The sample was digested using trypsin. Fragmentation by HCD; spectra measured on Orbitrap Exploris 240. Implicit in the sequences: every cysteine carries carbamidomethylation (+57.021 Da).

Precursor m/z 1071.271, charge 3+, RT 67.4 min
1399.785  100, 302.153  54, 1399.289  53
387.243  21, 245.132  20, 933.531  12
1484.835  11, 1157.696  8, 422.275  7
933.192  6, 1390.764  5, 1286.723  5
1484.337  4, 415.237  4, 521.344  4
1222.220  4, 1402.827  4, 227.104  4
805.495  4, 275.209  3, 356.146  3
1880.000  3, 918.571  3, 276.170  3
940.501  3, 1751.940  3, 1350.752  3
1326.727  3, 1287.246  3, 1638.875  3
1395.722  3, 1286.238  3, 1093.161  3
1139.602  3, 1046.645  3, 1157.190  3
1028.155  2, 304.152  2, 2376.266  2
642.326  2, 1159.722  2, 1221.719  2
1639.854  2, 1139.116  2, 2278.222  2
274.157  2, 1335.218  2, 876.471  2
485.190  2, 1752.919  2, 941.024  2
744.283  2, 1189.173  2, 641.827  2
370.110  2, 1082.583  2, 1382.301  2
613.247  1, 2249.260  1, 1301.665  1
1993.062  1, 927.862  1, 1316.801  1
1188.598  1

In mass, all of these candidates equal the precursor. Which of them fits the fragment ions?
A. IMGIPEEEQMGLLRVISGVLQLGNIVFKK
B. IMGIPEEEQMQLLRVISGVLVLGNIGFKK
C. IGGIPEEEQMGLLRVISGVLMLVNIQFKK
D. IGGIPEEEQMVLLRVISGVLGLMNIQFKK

Choice A, IMGIPEEEQMGLLRVISGVLQLGNIVFKK. Totals of matched b and y ions: 18 for A, 12 for B, 4 for C and 2 for D.

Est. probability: 0.99
Identified fragments: 275.209 = y_2; 422.275 = y_3; 521.344 = y_4; 805.495 = y_7; 918.571 = y_8; 1046.645 = y_9; 1159.722 = y_10; 1402.827 = y_13; 1093.161 = y_20++; 1157.190 = y_21++; 1221.719 = y_22++; 1286.238 = y_23++; 1350.752 = y_24++; 1399.289 = y_25++; 1484.337 = y_27++; 245.132 = b_2; 302.153 = b_3; 415.237 = b_4; 1390.764 = y_25-NH3++; 1139.116 = b_21-NH3++; 274.157 = a_3; 387.243 = a_4; 227.104 = int PE; 276.170 = int FK; 356.146 = int PEE; 485.190 = int PEEE; 613.247 = int PEEEQ; 744.283 = int PEEEQM; 1222.220 = y_22++ isotope; 1399.785 = y_25++ isotope; 1484.835 = y_27++ isotope